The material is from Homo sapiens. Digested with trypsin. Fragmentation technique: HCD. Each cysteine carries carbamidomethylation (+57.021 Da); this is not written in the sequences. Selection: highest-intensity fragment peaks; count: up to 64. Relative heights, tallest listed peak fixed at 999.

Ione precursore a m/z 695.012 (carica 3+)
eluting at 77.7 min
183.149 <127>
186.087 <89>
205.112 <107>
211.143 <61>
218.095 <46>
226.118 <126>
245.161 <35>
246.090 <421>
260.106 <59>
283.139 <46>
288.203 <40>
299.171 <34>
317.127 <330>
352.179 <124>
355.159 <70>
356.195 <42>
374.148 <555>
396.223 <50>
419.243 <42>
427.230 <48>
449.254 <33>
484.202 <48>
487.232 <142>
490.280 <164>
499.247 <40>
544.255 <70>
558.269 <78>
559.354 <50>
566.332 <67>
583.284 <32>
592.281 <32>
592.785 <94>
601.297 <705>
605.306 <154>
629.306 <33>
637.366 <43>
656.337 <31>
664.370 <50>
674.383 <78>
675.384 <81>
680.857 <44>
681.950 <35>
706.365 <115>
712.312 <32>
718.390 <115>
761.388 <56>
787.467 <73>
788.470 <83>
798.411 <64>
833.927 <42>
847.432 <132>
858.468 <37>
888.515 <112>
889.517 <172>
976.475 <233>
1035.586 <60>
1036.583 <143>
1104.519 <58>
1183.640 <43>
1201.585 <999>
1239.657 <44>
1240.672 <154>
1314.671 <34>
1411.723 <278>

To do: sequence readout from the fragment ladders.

The precursor ion at m/z 695.012 carries charge 3+, so its neutral mass is 2082.014 Da.

For the y series, read from the C-terminus and start from water plus a proton (19.018):
y2 288.203: +269.185 = perhaps L/I + R (order unknown)
y3 419.243: +131.040 = M
y4 490.280: +71.037 = A
y5 605.306: +115.026 = D
y6 718.390: +113.084 = L/I
y7 847.432: +129.042 = E
y8 976.475: +129.043 = E
y10 1201.585: +225.110 = perhaps P + Q (order unknown)
y11 1314.671: +113.086 = L/I
y12 1411.723: +97.052 = P
Subtracting the last y ion from MH+: 671.30 = a gap, left open

b series, read from the N-terminus, beginning at a proton (1.007):
b2 246.090: +245.083 = perhaps M + N (order unknown)
b3 317.127: +71.037 = A
b4 374.148: +57.021 = G
b5 487.232: +113.084 = L/I
b6 544.255: +57.023 = G

Across the two ladders, b 544.255 to the complement of y 1411.723: 128.05 = Q

That gives (245.083 Da)AGLGQPL(225.110 Da)EELDAM(269.185 Da); these steps do not settle the rest. I and L are not distinguished.

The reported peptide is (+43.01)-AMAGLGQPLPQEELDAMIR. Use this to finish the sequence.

(+43.01)-AM accounts for the 245.083 gap (calc. 245.083).
PQ accounts for the 225.110 gap (calc. 225.111).
IR accounts for the 269.185 gap (calc. 269.185).
The peptide's calculated mass is 2082.024 Da.

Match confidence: 99%
Ions assigned: 288.203 = y2 +IR, 419.243 = y3 +M, 490.280 = y4 +A, 605.306 = y5 +D, 718.390 = y6 +L, 847.432 = y7 +E, 976.475 = y8 +E, 1201.585 = y10 +PQ, 601.297 = y10^2, 1314.671 = y11 +L, 1411.723 = y12 +P, 706.365 = y12^2, 246.090 = b2 +(+43.01)-AM, 317.127 = b3 +A, 374.148 = b4 +G, 487.232 = b5 +L, 544.255 = b6 +G, 592.785 = y10-NH3^2, 761.388 = y13-H2O^2, 218.095 = a2, 183.149 = int(PL-CO), 186.087 = int(GQ), 211.143 = int(PL), 226.118 = int(QP), 260.106 = int(MAG), 283.139 = int(GQP), 299.171 = int(LGQ), 355.159 = int(PQE), 356.195 = int(GLGQ), 396.223 = int(LGQP), 484.202 = int(PQEE), 712.312 = int(PQEELD)